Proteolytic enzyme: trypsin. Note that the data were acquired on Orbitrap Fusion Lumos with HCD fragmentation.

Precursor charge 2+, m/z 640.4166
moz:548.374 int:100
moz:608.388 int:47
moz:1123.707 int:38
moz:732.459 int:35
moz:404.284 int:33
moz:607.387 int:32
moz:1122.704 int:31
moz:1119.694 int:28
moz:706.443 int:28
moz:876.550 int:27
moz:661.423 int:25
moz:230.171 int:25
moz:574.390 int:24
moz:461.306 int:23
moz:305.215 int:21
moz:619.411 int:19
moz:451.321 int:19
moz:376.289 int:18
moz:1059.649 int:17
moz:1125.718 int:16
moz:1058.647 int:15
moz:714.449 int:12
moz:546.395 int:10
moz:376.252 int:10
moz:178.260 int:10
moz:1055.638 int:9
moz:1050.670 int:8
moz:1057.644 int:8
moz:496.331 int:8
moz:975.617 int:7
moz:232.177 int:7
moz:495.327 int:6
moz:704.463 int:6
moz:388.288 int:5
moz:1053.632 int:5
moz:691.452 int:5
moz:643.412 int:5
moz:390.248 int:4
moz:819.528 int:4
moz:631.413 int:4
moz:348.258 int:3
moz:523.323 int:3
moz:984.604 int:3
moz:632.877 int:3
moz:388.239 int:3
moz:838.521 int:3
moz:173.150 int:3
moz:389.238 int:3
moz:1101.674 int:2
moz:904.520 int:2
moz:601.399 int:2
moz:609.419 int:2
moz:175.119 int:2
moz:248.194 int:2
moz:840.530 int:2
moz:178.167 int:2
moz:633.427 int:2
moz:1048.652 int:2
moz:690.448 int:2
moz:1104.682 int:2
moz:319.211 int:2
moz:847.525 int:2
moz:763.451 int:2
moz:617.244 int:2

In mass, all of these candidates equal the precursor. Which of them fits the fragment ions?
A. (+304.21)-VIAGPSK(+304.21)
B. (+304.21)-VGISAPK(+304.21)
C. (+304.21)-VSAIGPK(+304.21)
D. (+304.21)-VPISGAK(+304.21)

Answer: B
Matched b and y ion counts: 4 for A, 11 for B, 5 for C and 4 for D.

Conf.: 0.99
Peak annotations: 451.32 [y(1)] | 548.37 [y(2)] | 619.41 [y(3)] | 706.44 [y(4)] | 819.53 [y(5)] | 876.55 [y(6)] | 404.28 [b(1)] | 461.31 [b(2)] | 574.39 [b(3)] | 661.42 [b(4)] | 732.46 [b(5)] | 601.40 [y(3)-H2O] | 643.41 [b(4)-H2O] | 714.45 [b(5)-H2O] | 376.29 [a(1)] | 546.40 [a(3)] | 633.43 [a(4)] | 704.46 [a(5)] | 631.41 [p-H2O 2+] | 305.22 [whole tag]